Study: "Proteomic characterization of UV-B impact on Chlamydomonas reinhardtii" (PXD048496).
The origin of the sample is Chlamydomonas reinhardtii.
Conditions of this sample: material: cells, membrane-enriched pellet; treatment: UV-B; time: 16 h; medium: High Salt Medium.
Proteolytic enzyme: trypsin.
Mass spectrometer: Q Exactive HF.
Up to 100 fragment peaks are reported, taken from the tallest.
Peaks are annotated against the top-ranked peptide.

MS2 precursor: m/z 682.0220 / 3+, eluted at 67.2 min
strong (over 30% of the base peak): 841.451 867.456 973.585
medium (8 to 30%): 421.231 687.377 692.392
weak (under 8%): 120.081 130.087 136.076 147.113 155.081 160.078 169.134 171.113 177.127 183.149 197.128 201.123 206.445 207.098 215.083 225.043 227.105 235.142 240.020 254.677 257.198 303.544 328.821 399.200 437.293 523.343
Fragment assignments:
147.113 y1
687.377 y7
421.231 y9 2+
841.451 b8
130.087 y1-NH3
215.083 b2-H2O
155.081 internal PG
169.134 internal PV-CO
171.113 internal LG
197.128 internal PV
120.081 immonium F
ID: MTELGIPVFNTPGANANAVK [uncertain]
Measured neutral mass: 2043.044 Da